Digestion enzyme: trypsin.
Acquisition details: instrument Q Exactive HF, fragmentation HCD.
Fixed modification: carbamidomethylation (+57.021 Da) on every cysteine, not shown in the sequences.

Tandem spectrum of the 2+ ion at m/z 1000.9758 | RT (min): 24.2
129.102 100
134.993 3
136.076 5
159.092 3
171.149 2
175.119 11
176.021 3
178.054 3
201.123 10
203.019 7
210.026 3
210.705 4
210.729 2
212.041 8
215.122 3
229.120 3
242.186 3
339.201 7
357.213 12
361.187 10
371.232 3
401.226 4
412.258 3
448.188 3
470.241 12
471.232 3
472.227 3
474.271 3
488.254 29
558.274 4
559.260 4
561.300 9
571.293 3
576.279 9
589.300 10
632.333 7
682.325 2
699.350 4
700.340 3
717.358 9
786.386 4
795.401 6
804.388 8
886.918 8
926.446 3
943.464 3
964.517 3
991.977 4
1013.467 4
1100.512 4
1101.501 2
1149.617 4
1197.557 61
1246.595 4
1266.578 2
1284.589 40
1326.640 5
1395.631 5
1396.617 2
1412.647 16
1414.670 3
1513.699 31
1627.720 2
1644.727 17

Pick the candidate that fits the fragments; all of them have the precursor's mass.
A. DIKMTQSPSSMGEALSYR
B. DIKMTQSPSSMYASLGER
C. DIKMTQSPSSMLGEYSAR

Option B.

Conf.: 0.99
Peak identities: y1 at 175.12; y3 at 361.19; y4 at 474.27; y5 at 561.30; y6 at 632.33; y7 at 795.40; y8 at 926.45; y9 at 1013.47; y10 at 1100.51; y11 at 1197.56; y12 at 1284.59; y13 at 1412.65; y14 at 1513.70; y15 at 1644.73; y16++ at 886.92; y17++ at 943.46; b2 at 229.12; b3 at 357.21; b4 at 488.25; b5 at 589.30; b6 at 717.36; b7 at 804.39; y12-H2O at 1266.58; y13-NH3 at 1395.63; y15-NH3 at 1627.72; b3-H2O at 339.20; b4-H2O at 470.24; b4-NH3 at 471.23; b5-H2O at 571.29; b6-H2O at 699.35; b6-NH3 at 700.34; b7-H2O at 786.39; a2 at 201.12; p-H2O++ at 991.98; internal IK at 242.19; internal MTQS at 448.19; imm Y at 136.08